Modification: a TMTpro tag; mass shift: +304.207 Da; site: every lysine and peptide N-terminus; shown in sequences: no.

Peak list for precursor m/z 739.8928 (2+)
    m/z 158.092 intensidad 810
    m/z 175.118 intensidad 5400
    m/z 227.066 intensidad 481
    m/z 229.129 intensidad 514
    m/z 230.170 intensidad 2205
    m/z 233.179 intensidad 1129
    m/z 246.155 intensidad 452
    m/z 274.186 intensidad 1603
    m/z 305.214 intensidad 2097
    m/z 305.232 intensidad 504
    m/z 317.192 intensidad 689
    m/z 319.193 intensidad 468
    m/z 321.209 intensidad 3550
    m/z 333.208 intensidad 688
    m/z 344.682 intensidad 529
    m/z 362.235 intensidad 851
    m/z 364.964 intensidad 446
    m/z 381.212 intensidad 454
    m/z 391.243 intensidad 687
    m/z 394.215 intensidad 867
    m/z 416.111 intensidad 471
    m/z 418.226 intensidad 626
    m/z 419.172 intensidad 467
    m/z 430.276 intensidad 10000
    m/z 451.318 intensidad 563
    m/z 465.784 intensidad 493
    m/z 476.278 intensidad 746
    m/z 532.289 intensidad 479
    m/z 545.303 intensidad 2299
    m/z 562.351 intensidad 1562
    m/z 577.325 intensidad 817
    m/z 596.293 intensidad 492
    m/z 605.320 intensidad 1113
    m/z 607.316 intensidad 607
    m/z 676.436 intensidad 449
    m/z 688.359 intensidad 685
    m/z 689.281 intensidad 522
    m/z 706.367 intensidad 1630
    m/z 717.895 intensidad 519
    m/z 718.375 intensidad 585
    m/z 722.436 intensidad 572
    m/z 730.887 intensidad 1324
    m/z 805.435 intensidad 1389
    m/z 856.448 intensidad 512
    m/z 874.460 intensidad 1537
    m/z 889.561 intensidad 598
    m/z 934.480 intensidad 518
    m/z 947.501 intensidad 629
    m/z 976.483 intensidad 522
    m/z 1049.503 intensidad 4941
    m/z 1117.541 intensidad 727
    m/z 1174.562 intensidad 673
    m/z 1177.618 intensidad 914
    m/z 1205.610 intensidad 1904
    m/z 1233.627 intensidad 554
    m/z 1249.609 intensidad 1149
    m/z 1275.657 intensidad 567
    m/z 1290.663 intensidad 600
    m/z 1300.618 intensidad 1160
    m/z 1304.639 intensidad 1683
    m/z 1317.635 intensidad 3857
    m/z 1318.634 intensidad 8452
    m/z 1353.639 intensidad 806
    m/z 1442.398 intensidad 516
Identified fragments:
158.092	y1-NH3
175.118	y1
229.129	y2-NH3
246.155	y2
305.214	cleaved tag
317.192	y3
362.235	b1
430.276	y4
476.278	b2
545.303	y5
577.325	a3
605.320	b3
688.359	b4-H2O
706.367	b4
730.887	p-H2O²⁺
805.435	b5
856.448	y8-H2O
874.460	y8
934.480	b6
1049.503	b7
1117.541	y10
1233.627	b9
Best candidate: GNETVEDIAAR
Confidence: almost certain, 99%
Modified residues: only the fixed ones | Formula: C55[13C]7H104N16[15N]2O23 | Calculated monoisotopic mass: 1477.7697 Da | Error: +0.9 ppm | Intensity explained: 46% | Backbone bonds with an ion: 10 of 10 | Neutral mass: 1477.771 Da | Stretches of unproven order: none

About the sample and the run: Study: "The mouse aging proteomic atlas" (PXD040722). Biological source: Mus musculus. Recorded for this sample: strain: C57BL/6J; genotype: wild type; mixed in run: ages 6, 15, 24 and 30 months. Digestion enzyme: trypsin. MS used: Orbitrap Fusion Lumos.